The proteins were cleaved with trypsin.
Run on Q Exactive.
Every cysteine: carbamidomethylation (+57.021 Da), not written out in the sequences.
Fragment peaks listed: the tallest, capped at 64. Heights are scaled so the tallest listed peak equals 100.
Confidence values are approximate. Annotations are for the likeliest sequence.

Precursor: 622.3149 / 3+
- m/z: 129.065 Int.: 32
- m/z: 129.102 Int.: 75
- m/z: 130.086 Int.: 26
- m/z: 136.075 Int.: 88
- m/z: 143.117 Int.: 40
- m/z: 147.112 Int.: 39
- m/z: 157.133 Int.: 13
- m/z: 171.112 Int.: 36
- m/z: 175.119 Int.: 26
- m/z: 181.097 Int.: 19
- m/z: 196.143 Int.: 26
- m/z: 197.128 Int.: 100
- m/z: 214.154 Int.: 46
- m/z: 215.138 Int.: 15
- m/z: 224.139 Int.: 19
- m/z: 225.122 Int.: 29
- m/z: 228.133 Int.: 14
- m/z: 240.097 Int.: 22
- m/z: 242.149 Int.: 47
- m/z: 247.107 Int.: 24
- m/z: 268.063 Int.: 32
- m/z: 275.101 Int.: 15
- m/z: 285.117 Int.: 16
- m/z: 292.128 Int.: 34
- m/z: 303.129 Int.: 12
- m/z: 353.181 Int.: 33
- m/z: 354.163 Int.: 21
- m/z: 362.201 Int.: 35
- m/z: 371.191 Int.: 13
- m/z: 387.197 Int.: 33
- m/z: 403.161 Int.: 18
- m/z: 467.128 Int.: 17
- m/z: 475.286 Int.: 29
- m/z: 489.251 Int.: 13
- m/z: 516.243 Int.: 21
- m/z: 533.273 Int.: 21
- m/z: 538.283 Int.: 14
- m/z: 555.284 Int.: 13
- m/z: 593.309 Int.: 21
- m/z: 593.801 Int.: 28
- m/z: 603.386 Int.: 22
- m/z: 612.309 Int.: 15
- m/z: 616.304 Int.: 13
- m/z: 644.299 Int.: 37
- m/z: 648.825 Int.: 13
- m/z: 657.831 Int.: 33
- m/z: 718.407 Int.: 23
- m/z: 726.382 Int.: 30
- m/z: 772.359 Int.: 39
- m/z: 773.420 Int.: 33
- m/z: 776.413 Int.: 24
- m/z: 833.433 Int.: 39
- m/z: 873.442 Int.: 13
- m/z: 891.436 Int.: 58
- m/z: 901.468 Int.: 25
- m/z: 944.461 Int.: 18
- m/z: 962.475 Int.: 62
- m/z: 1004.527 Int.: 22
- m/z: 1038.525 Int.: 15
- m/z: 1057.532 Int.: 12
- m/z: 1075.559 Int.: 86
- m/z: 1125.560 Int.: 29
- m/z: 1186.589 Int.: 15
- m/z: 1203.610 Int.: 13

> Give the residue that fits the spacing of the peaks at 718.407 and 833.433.
The interval measures 115.026 and matches aspartate (D), residue mass 115.027.

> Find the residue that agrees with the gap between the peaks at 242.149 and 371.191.
The spacing comes out at 129.042. That corresponds to glutamate (E), residue mass 129.043.

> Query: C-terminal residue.
Lysine, symbol K.

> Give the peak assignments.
{"147.112": "y1 +K", "362.201": "y3 +SQ", "475.286": "y4 +L", "603.386": "y5 +K", "718.407": "y6 +D", "833.433": "y7 +D", "962.475": "y8 +E", "1075.559": "y9 +L", "538.283": "y9++", "1203.610": "y10 +Q", "242.149": "b2 +QL", "371.191": "b3 +E", "129.102": "y1-H2O", "130.086": "y1-NH3", "944.461": "y8-H2O", "1186.589": "y10-NH3", "593.309": "y10-H2O++", "593.801": "y10-NH3++", "657.831": "y11-NH3++", "224.139": "b2-H2O", "225.122": "b2-NH3", "353.181": "b3-H2O", "354.163": "b3-NH3", "516.243": "b4-H2O", "644.299": "b5-H2O", "772.359": "b6-H2O", "214.154": "a2", "616.304": "parent-H2O+++", "292.128": "internal-YQ", "533.273": "internal-YQQL", "136.075": "imm Y"}

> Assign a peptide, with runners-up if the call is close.
QLEYQQLEDDKLSQK
Confidence: 0.99
Close rivals: n/a